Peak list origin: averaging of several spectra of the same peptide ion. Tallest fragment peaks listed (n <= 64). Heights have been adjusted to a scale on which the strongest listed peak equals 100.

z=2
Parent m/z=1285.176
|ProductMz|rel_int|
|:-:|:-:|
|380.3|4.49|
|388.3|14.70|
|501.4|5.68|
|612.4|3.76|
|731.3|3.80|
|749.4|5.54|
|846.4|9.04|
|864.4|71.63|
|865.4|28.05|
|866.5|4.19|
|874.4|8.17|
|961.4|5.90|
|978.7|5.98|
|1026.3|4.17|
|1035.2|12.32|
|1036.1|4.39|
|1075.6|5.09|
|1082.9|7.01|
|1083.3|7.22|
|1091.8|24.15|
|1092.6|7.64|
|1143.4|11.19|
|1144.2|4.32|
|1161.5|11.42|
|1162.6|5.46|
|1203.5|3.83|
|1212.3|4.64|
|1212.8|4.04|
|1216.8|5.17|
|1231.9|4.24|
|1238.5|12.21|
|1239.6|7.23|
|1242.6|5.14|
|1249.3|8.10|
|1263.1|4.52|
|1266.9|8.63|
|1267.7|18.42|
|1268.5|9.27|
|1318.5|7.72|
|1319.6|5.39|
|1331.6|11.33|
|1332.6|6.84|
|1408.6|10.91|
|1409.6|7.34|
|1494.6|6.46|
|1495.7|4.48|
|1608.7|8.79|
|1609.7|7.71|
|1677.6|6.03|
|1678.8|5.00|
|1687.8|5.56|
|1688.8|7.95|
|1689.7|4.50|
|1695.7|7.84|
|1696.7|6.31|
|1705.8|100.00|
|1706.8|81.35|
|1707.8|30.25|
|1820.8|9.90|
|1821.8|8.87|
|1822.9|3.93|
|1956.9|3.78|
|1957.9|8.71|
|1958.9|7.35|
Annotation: 388.3 y4+; 874.4 y8+; 1075.6 y10+; 1238.5 y11+; 1408.6 y13+; 1705.8 y16+; 1820.8 y17+; 1957.9 y18+; 612.4 b5+; 749.4 b6+; 864.4 b7+; 1161.5 b10+; 1331.6 b12+; 1494.6 b13+; 1695.7 b15+; 1035.2 b18++; 1091.8 b19++; 1687.8 y16-H2O+; 1688.8 y16-NH3+; 731.3 b6-H2O+; 846.4 b7-H2O+; 1143.4 b10-H2O+; 1677.6 b15-H2O+; 1608.7 b14+ or y15+; 865.4 b7+ isotope; 1162.6 b10+ isotope; 1239.6 y11+ isotope; 1332.6 b12+ isotope; 1409.6 y13+ isotope; 1495.7 b13+ isotope; 1689.7 y16-NH3+ isotope; 1696.7 b15+ isotope; 1706.8 y16+ isotope; 1821.8 y17+ isotope; 1958.9 y18+ isotope
Possible sequences: {"HFILTHDPSLGIYNSPYIIPGSK": "confident, 99%"}
PTMs: none; Molecular formula: C121H181N29O33; Intensity explained: 73%; Cleavages seen: 9 of 22; Species: Rattus norvegicus; Residues the ladder does not order: H1-T5, P8-L10, G11-I12, N14-S15, P16-I18, P20-K23

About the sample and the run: Organism of origin: Rattus norvegicus. Fragmented using CID. Fragment tolerance: 0.5 m/z.